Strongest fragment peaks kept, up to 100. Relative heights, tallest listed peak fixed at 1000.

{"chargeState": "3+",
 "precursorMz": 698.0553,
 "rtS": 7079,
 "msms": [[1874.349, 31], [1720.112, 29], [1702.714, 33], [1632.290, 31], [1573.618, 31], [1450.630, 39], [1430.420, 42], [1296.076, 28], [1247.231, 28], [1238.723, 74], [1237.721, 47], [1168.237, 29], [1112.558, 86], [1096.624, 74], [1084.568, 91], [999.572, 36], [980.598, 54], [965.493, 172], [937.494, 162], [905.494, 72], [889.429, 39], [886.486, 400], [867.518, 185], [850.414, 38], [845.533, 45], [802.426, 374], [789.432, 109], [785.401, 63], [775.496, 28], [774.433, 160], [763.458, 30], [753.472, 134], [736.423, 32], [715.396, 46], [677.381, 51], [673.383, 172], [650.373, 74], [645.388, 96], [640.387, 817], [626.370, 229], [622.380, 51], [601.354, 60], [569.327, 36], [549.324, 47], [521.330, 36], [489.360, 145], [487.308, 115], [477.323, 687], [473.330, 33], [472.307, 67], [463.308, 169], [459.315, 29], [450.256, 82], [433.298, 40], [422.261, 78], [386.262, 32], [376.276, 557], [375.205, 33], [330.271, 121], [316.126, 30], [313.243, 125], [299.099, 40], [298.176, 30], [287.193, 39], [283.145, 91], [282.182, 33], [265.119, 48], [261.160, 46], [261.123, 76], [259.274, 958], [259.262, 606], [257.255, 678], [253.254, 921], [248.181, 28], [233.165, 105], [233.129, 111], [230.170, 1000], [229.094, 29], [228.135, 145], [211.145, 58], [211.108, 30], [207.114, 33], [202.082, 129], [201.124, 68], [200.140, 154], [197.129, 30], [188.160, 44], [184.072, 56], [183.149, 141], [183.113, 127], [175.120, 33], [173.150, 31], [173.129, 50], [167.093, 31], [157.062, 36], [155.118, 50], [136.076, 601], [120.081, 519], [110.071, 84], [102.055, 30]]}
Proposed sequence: SNNK[TMT6plex]EYFLNIYTK[TMT6plex], probability 0.99
Modified residues: a TMT 6/10/11-plex tag on K4 and a TMT 6/10/11-plex tag on K13; Theoretical neutral mass: 2091.1406 Da; Share of listed intensity explained: 46%; Backbone bonds with an ion: 11 of 12; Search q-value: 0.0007; Order not fixed by the main ion series: S1-N2
Matched peaks:
m/z 376.28: y1
m/z 477.32: y2
m/z 640.39: y3
m/z 753.47: y4
m/z 867.52: y5
m/z 980.60: y6
m/z 202.08: b2
m/z 316.13: b3
m/z 673.38: b4
m/z 802.43: b5
m/z 965.49: b6
m/z 1112.56: b7
m/z 459.32: y2-H2O
m/z 622.38: y3-H2O
m/z 184.07: b2-H2O
m/z 299.10: b3-NH3
m/z 785.40: b5-NH3
m/z 645.39: a4
m/z 774.43: a5
m/z 937.49: a6
m/z 1084.57: a7
m/z 375.21: internal-FLN
m/z 601.35: internal-NK[TMT6plex]E
m/z 650.37: internal-K[TMT6plex]EY
m/z 715.40: internal-NNK[TMT6plex]E
m/z 102.06: imm. E
m/z 120.08: imm. F
m/z 136.08: imm. Y
m/z 230.17: whole tag

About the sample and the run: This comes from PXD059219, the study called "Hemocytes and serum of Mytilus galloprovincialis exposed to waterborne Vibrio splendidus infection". Source organism: Mytilus galloprovincialis. The sample: run type: fraction series; material: hemocytes; tmt mix: 5 control and 5 Vibrio splendidus infected pools; fraction: high pH fraction 6. Protease used: trypsin. MS instrument: LTQ Orbitrap Elite.